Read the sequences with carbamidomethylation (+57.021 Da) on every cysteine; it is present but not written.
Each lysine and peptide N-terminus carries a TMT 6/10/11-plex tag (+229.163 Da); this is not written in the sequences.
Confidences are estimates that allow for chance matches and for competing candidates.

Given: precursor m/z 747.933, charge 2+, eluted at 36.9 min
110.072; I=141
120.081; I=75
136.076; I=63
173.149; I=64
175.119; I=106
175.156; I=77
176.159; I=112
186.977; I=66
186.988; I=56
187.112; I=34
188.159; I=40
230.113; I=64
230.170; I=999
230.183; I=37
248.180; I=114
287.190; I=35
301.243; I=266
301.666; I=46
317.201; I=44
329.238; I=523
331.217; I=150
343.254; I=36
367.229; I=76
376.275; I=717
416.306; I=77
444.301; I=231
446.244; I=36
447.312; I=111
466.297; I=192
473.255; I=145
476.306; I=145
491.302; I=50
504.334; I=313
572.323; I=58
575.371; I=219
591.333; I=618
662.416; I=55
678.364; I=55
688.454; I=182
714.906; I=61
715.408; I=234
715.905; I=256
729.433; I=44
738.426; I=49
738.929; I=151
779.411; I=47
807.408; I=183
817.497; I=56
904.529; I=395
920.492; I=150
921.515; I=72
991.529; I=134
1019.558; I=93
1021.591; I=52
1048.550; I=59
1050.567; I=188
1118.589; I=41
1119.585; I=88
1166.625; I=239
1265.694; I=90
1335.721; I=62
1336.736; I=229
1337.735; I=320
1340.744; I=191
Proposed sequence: VFDSELAGAK
Match confidence: 99%
PTMs: only the fixed ones | Monoisotopic mass: 1493.8495 Da | Matched intensity: 59% | Bond coverage: 9 of 9 | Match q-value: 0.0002 | Measured neutral mass: 1493.851 Da | Order not shown by the fragments: none
Fragment annotation: [(120.081, "imm F"), (230.170, "cleaved tag"), (301.243, "a1"), (329.238, "b1"), (376.275, "y1"), (447.312, "y2"), (476.306, "b2"), (504.334, "y3"), (575.371, "y4"), (591.333, "b3"), (678.364, "b4"), (688.454, "y5"), (738.929, "p-H2O++"), (779.411, "a5"), (807.408, "b5"), (817.497, "y6"), (904.529, "y7"), (920.492, "b6"), (991.529, "b7"), (1019.558, "y8"), (1048.550, "b8"), (1119.585, "b9"), (1166.625, "y9")]

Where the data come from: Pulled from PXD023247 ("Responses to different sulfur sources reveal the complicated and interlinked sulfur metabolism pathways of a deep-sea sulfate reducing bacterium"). The material is from Oceanidesulfovibrio marinus. Recorded for this sample: run type: fraction series; strain: CS1; material: cells. Digestion enzyme: trypsin. Instrument used: Q Exactive Plus. Fragmentation used: HCD.